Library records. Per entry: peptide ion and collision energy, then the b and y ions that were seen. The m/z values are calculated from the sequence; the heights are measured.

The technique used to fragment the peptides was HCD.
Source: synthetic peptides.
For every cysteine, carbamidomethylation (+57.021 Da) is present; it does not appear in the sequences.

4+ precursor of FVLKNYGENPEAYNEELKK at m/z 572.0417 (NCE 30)
[147.113, 900] = y1
[247.144, 2300] = b2
[275.208, 500] = y2
[360.228, 200] = b3
[380.714, 100] = y6^2
[388.292, 500] = y3
[407.543, 1899] = y10^3
[462.245, 500] = y7^2
[497.764, 600] = y8^2
[517.334, 400] = y4
[562.285, 500] = y9^2
[610.812, 10000] = y10^2
[642.646, 500] = y16^3
[680.341, 1801] = y17^3
[713.364, 300] = y18^3
[760.420, 1400] = y6
[820.391, 600] = b14^2
[842.397, 800] = y14^2
[923.483, 1100] = y7
[963.466, 200] = y16^2
[994.520, 1700] = y8
[1065.536, 200] = b9
[1123.563, 600] = y9
[1220.616, 900] = y10

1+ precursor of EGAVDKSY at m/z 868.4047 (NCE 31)
[187.071, 1500] = b2
[258.108, 10000] = b3
[269.113, 700] = y2
[357.177, 2800] = b4
[397.208, 7100] = y3
[472.204, 3601] = b5
[512.235, 6201] = y4
[600.299, 2300] = b6
[611.304, 1300] = y5
[682.341, 600] = y6
[687.331, 6602] = b7
[739.362, 800] = y7

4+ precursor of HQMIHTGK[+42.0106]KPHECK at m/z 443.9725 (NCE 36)
[147.113, 2800] = y1
[266.125, 9302] = b2
[287.126, 1000] = y4^2
[307.143, 6602] = y2
[324.158, 2200] = b5^2
[335.652, 2300] = y5^2
[374.682, 400] = b6^2
[397.165, 8501] = b3
[421.880, 900] = y10^3
[436.186, 2500] = y3
[484.753, 400] = y7^2
[489.582, 400] = b12^3
[510.249, 9302] = b4
[513.263, 1801] = y8^2
[542.926, 500] = b13^3
[563.787, 3201] = y9^2
[573.245, 4299] = y4
[632.317, 500] = y10^2
[647.308, 1700] = b5
[670.298, 10000] = y5
[798.393, 2000] = y6
[1025.520, 400] = y8
[1126.567, 500] = y9

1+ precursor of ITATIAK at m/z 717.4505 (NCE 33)
[147.113, 1476] = y1
[215.139, 4753] = b2
[218.150, 5737] = y2
[286.176, 2788] = b3
[331.234, 4426] = y3
[387.224, 10000] = b4
[432.282, 3936] = y4
[500.308, 1639] = b5
[503.319, 3442] = y5
[571.345, 656] = b6
[604.366, 2131] = y6

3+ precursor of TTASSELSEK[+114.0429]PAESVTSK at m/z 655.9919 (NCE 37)
[147.113, 700] = y1
[203.103, 2000] = b2
[234.145, 1000] = y2
[274.140, 100] = b3
[335.193, 1801] = y3
[361.172, 100] = b4
[409.716, 700] = y8^2
[434.261, 600] = y4
[521.293, 1700] = y5
[530.785, 600] = y9^2
[650.336, 1300] = y6
[690.330, 300] = b7
[695.365, 200] = y12^2
[721.373, 1200] = y7
[818.425, 10000] = y8
[882.437, 100] = y16^2
[1060.563, 1100] = y9
[1189.606, 600] = y10
[1276.638, 1400] = y11
[1389.722, 300] = y12

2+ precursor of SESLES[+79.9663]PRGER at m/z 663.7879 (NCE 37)
[175.119, 10000] = y1
[217.082, 8999] = b2
[304.114, 7002] = b3
[307.672, 9800] = y5^2
[361.183, 3401] = y3
[555.751, 1000] = y9^2
[614.337, 4600] = y5
[1110.494, 800] = y9

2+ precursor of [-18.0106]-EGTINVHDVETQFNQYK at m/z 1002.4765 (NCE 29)
[147.113, 2900] = y1
[270.108, 400] = b3
[310.176, 8301] = y2
[383.193, 6499] = b4
[438.235, 2900] = y3
[497.235, 9600] = b5
[538.754, 500] = b10^2
[552.278, 5200] = y4
[589.278, 800] = b11^2
[596.304, 9702] = b6
[653.307, 500] = b12^2
[699.346, 4600] = y5
[704.828, 9702] = y11^2
[726.841, 700] = b13^2
[733.363, 6201] = b7
[754.362, 2400] = y12^2
[783.863, 400] = b14^2
[811.384, 4099] = y13^2
[827.405, 1899] = y6
[847.892, 2800] = b15^2
[848.390, 8701] = b8
[867.926, 1100] = y14^2
[918.450, 400] = y15^2
[928.452, 4500] = y7
[929.424, 1801] = b16^2
[947.458, 5801] = b9
[1057.495, 5098] = y8
[1076.501, 5801] = b10
[1156.563, 3899] = y9
[1177.548, 2000] = b11
[1271.590, 7598] = y10
[1305.607, 3701] = b12
[1408.649, 10000] = y11
[1452.675, 2200] = b13
[1507.718, 1600] = y12
[1566.718, 1801] = b14
[1621.760, 800] = y13
[1694.777, 1500] = b15
[1857.840, 500] = b16